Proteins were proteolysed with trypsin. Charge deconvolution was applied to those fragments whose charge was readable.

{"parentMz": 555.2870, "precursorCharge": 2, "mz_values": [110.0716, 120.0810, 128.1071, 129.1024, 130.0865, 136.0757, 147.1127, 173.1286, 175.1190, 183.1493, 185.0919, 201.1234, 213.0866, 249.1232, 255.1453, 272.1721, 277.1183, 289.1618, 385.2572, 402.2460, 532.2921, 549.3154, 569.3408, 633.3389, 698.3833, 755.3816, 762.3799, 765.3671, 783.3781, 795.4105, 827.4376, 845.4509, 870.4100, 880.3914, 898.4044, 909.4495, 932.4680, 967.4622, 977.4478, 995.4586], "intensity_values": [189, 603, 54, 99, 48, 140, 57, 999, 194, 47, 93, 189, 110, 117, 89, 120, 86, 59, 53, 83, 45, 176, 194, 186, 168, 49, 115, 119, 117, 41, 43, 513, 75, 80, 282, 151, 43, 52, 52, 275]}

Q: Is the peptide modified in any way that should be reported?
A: Affirmative: oxidation on M6.

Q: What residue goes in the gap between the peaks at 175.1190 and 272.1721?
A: Subtraction gives 97.0531, which matches the residue mass of proline (P) (97.0528).

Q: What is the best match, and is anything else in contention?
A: SIFETM(ox)LPR, probability 99%

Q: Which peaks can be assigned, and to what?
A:
immonium F: 120.08
a2: 173.13
y1: 175.12
b2: 201.12
internal-FE-CO: 249.12
y2-NH3: 255.15
y2: 272.17
internal-FE: 277.12
y3: 385.26
y4: 532.29
y5-CH4SO: 569.34
y5: 633.34
y6-CH4SO: 698.38
y6: 762.38
y7-CH4SO: 845.45
y7: 909.45

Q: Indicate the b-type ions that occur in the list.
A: b2.

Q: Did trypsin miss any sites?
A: It has none.

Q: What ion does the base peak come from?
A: The ion at m/z 173.1286 is a2, corresponding to the first 2 residues (SI), charge 1+, minus CO.